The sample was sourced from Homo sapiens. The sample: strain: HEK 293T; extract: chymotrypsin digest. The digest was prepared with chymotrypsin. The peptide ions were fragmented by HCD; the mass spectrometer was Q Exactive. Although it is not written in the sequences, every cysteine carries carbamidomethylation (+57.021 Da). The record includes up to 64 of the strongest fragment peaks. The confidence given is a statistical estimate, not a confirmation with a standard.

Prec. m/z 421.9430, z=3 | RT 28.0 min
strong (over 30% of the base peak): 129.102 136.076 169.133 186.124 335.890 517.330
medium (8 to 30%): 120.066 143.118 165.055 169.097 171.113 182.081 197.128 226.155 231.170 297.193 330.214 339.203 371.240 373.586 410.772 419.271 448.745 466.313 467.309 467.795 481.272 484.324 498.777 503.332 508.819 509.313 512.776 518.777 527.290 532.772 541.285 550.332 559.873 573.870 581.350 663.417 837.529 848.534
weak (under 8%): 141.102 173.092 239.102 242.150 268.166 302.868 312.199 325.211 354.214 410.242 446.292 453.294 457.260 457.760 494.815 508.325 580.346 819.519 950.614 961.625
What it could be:
1) GKGKLPKQPVIV, confident, 99%
Modified residues: none
Elemental formula: C59H106N16O14
Calculated mass: 1262.8074 Da
Precursor mass error: -0.2 ppm
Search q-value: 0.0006
Species: Homo sapiens
Measured neutral mass: 1262.807 Da
Order taken from the database: G1-K2, G3-K4, P6-Q8
Peak identities:
* 517.330 = b10++
* 186.124 = b2
* 231.170 = y2
* 419.271 = b8++
* 467.795 = b9++
* 484.324 = b5
* 550.332 = int(PKQPV)
* 663.417 = int(PKQPVI)
* 508.819 = b10-NH3++
* 837.529 = b8
* 466.313 = b5-H2O
* 169.097 = b2-NH3
* 371.240 = b4
* 573.870 = b11++
* 354.214 = b4-NH3
* 819.519 = b8-H2O
* 508.325 = b10-H2O++